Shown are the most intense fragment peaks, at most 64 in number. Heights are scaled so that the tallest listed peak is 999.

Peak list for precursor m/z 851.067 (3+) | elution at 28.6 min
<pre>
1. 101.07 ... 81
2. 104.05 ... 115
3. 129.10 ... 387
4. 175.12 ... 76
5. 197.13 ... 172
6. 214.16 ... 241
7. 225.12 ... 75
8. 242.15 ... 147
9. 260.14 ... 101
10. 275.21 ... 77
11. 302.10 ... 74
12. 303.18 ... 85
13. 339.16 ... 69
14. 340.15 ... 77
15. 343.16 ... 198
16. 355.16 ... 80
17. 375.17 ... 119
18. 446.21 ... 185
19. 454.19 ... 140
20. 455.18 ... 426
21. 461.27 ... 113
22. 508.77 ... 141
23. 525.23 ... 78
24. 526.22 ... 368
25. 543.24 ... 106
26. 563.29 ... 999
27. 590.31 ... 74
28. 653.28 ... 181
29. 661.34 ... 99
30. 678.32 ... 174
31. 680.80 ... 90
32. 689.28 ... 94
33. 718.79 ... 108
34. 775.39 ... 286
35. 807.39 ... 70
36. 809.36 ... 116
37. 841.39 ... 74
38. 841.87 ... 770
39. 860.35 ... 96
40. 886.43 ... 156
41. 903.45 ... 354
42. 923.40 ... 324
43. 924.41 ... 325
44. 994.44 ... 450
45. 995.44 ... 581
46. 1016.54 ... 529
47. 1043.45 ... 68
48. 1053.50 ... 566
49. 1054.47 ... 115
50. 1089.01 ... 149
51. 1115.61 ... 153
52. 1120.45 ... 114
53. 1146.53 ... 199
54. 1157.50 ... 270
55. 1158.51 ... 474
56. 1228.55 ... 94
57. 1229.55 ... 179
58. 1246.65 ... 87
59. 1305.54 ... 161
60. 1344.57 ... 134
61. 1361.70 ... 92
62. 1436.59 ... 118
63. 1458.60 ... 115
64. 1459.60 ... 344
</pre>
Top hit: MKDAPEQAGDFDMVLQNAEGEKK, probability 99%
Modifications: none; Chemical formula: C107H171N29O39S2; Calculated mass: 2550.1730 Da; Intensity explained: 36%; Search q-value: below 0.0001; Protein: Oxidoreductase domain protein (Celly_3276, F0RF76); Precursor neutral mass: 2550.179 Da; Order not fixed by the main ion series: P5-D10, F11-D12, N17-A18, G20-E21
Annotated peaks:
<pre>
1. 101.07 ... 81 Q immonium
2. 104.05 ... 115 M immonium
3. 129.10 ... 387 y1-H2O
4. 175.12 ... 76 ?
5. 197.13 ... 172 ?
6. 214.16 ... 241 ?
7. 225.12 ... 75 ?
8. 242.15 ... 147 ?
9. 260.14 ... 101 b2
10. 275.21 ... 77 y2
11. 302.10 ... 74 ?
12. 303.18 ... 85 ?
13. 339.16 ... 69 ?
14. 340.15 ... 77 ?
15. 343.16 ... 198 ?
16. 355.16 ... 80 PEQ internal
17. 375.17 ... 119 b3
18. 446.21 ... 185 b4
19. 454.19 ... 140 ?
20. 455.18 ... 426 ?
21. 461.27 ... 113 y4
22. 508.77 ... 141 y9 2+
23. 525.23 ... 78 ?
24. 526.22 ... 368 ?
25. 543.24 ... 106 ?
26. 563.29 ... 999 ?
27. 590.31 ... 74 y5
28. 653.28 ... 181 b12 2+
29. 661.34 ... 99 ?
30. 678.32 ... 174 ?
31. 680.80 ... 90 ?
32. 689.28 ... 94 ?
33. 718.79 ... 108 b13 2+
34. 775.39 ... 286 y7
35. 807.39 ... 70 y22 3+
36. 809.36 ... 116 ?
37. 841.39 ... 74 ?
38. 841.87 ... 770 ?
39. 860.35 ... 96 ?
40. 886.43 ... 156 y8-NH3
41. 903.45 ... 354 y8
42. 923.40 ... 324 ?
43. 924.41 ... 325 ?
44. 994.44 ... 450 ?
45. 995.44 ... 581 ?
46. 1016.54 ... 529 y9
47. 1043.45 ... 68 b10
48. 1053.50 ... 566 y19 2+
49. 1054.47 ... 115 ?
50. 1089.01 ... 149 y20 2+
51. 1115.61 ... 153 y10
52. 1120.45 ... 114 ?
53. 1146.53 ... 199 y21 2+
54. 1157.50 ... 270 ?
55. 1158.51 ... 474 ?
56. 1228.55 ... 94 ?
57. 1229.55 ... 179 ?
58. 1246.65 ... 87 y11
59. 1305.54 ... 161 b12
60. 1344.57 ... 134 ?
61. 1361.70 ... 92 ?
62. 1436.59 ... 118 b13
63. 1458.60 ... 115 ?
64. 1459.60 ... 344 ?
</pre>

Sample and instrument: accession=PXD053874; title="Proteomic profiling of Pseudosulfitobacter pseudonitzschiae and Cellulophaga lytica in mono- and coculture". The study covers Cellulophaga lytica and Pseudosulfitobacter pseudonitzschiae. Sample details: material: cells from agar colonies; medium: RMAR agar (1.2% agar). The protease here was trypsin. Run on Orbitrap Exploris 480, fragmented with HCD.